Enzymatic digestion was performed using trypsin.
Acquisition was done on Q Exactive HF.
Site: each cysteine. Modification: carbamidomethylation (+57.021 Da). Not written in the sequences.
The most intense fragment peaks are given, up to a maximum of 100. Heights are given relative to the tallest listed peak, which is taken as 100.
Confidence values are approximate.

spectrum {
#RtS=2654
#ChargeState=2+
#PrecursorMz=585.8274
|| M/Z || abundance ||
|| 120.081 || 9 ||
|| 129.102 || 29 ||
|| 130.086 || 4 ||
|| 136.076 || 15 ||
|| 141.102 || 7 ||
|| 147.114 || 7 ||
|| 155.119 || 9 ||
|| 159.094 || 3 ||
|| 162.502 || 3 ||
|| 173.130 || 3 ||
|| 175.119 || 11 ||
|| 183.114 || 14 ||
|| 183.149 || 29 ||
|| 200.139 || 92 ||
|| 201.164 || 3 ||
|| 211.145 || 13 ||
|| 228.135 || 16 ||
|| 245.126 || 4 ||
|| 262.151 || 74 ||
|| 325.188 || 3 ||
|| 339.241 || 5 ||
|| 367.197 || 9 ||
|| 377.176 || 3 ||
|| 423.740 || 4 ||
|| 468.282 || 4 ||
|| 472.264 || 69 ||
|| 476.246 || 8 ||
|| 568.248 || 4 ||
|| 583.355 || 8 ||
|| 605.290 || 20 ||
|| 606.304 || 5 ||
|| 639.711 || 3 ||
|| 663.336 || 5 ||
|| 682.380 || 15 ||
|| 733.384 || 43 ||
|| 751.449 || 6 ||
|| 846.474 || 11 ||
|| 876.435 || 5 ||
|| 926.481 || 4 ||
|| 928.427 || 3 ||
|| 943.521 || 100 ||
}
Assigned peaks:
y1+	175.12
y2+	262.15
y3+	377.18
y4+	476.25
y5+	605.29
y6+	733.38
y6++	367.20
y7+	846.47
y7++	423.74
y8+	943.52
y8++	472.26
b2+	228.14
b3+	325.19
y2-NH3+	245.13
a2+	200.14
int. IP-CO	183.15
int. IP	211.15
int. PIK	339.24
int. PIKE	468.28
int. PIKEVD	682.38
Leading candidate: NIPIKEVDSR
Est. probability: 0.99
Alternative assignments: none
Formula: C50H87N15O17
Mass error: -0.2 ppm
Explained intensity: 78%
Bonds covered: 8 of 9
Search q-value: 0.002
Cleavage: one end was not made by the enzyme
Order taken from the database: N1-I2